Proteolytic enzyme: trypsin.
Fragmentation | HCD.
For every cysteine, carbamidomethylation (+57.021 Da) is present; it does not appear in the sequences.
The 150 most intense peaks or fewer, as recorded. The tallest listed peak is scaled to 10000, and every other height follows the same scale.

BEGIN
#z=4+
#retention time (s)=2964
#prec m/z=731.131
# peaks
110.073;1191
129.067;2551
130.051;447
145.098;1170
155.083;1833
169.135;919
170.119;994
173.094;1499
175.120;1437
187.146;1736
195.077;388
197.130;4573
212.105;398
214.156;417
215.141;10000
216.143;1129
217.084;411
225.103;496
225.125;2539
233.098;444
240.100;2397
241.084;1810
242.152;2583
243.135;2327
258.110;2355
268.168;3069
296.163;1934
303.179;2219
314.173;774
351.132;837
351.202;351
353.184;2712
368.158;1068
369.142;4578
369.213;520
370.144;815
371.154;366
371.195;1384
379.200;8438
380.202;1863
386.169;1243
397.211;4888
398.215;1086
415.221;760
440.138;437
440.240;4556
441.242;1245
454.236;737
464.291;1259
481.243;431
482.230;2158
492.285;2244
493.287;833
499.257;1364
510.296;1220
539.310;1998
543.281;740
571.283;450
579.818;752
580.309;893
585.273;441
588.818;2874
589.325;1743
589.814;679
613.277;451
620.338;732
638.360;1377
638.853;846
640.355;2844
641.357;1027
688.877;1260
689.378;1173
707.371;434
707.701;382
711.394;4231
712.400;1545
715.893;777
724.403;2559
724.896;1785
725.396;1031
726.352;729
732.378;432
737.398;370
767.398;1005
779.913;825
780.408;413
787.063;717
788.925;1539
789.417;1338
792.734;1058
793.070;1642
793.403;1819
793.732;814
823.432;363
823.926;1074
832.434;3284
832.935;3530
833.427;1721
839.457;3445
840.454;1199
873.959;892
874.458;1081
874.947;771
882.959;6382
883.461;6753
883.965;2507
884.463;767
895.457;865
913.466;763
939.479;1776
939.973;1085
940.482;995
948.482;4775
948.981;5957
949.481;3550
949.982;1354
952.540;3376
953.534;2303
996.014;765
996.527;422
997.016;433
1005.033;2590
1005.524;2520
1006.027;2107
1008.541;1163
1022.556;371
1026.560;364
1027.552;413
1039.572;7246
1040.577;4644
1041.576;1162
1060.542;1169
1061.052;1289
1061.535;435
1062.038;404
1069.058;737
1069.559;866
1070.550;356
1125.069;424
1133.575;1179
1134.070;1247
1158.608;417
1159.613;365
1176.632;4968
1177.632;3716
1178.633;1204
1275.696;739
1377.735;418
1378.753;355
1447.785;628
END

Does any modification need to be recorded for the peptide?
Nope.

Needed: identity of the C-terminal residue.
That is arginine (R).

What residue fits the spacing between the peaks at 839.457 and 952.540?
Peak-to-peak difference 113.083; matches leucine or isoleucine (L/I), residue mass 113.084.

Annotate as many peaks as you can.
175.120 y1+; 303.179 y2+; 440.240 y3+; 539.310 y4+; 640.355 y5+; 711.394 y6+; 839.457 y7+; 952.540 y8+; 1039.572 y9+; 1176.632 y10+; 588.818 y10++; 1275.696 y11+; 638.360 y11++; 688.877 y12++; 1447.785 y13+; 724.403 y13++; 788.925 y14++; 832.434 y15++; 882.959 y16++; 948.482 y17++; 1005.033 y18++; 1069.058 y19++; 1133.575 y20++; 243.135 b2+; 314.173 b3+; 415.221 b4+; 913.466 b8+; 1026.560 b9+; 1022.556 y9-NH3+; 1158.608 y10-H2O+; 579.818 y10-H2O++; 580.309 y10-NH3++; 779.913 y14-H2O++; 823.432 y15-H2O++; 823.926 y15-NH3++; 873.959 y16-H2O++; 939.479 y17-H2O++; 996.014 y18-H2O++; 1060.542 y19-NH3++; 225.125 b2-H2O+; 296.163 b3-H2O+; 397.211 b4-H2O+; 510.296 b5-H2O+; 767.398 b7-H2O+; 895.457 b8-H2O+; 1008.541 b9-H2O+; 215.141 a2+; 145.098 internal AT-CO; 155.083 internal AT-H2O; 173.094 internal AT; 214.156 internal LQ-CO; 217.084 internal SE; 233.098 internal MT; 240.100 internal QE-H2O; 242.152 internal LQ; 258.110 internal QE; 353.184 internal LQE-H2O; 368.158 internal QEQ-H2O; 371.195 internal LQE; 386.169 internal QEQ; 499.257 internal LQEQ; 110.073 imm. H; 216.143 a2+ M+1; 398.215 b4-H2O+ M+1; 441.242 y3+ M+1; 589.325 y10++ M+1; 641.357 y5+ M+1; 689.378 y12++ M+1; 712.400 y6+ M+1; 780.408 y14-H2O++ M+1; 832.935 y15++ M+1; 840.454 y7+ M+1; 874.458 y16-H2O++ M+1; 883.461 y16++ M+1; 883.965 y16++ M+2; 884.463 y16++ M+3; 939.973 y17-H2O++ M+1; 940.482 y17-H2O++ M+2; 948.981 y17++ M+1; 949.481 y17++ M+2; 949.982 y17++ M+3; 1040.577 y9+ M+1; 1041.576 y9+ M+2; 1061.052 y19-NH3++ M+1; 1069.559 y19++ M+1; 1134.070 y20++ M+1; 1159.613 y10-H2O+ M+1; 1177.632 y10+ M+1; 1178.633 y10+ M+2

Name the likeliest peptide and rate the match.
1. EIATLQEQLMTSEATVHSLQATVHQR (confidence 99%)

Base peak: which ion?
That's a2+ at m/z 215.141, in other words the first 2 residues (EI), charge 1+, minus CO.

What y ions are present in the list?
y1, y2, y3, y4, y5, y6, y7, y8, y9, y10, y11, y12, y13, y14, y15, y16, y17, y18, y19 and y20.

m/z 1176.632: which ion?
The peak at m/z 1176.632 belongs to y10+, i.e. the last 10 residues (HSLQATVHQR), charge 1+.